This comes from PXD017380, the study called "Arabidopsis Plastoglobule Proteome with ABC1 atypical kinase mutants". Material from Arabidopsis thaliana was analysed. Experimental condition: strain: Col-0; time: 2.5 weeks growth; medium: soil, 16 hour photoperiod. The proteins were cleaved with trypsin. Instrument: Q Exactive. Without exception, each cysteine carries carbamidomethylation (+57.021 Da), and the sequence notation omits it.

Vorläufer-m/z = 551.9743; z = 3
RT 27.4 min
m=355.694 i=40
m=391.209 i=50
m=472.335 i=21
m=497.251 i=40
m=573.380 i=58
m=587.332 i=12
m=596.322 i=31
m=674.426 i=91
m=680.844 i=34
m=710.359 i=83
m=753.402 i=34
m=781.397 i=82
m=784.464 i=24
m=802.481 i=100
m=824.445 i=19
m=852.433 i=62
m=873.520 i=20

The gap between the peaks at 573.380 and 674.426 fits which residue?
Measured gap 101.046 versus residue mass 101.048: a match to threonine (T).

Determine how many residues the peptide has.
15 amino acid residues.

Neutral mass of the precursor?
Take the m/z, subtract 1.00728, multiply what remains by 3, and you get 1652.901 Da.

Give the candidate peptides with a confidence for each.
RPENVNAAQTTLLAR (0.99)

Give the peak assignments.
391.21: b7++ | 472.34: y4 | 497.25: b4 | 573.38: y5 | 596.32: b5 | 674.43: y6 | 710.36: b6 | 753.40: a7 | 781.40: b7 | 784.46: y7-H2O | 802.48: y7 | 824.45: a8 | 852.43: b8 | 873.52: y8

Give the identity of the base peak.
Identity of m/z 802.481: y7 - the last 7 residues (QTTLLAR), charge 1+.

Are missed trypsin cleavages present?
Zero.

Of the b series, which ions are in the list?
b4, b5, b6, b7 and b8.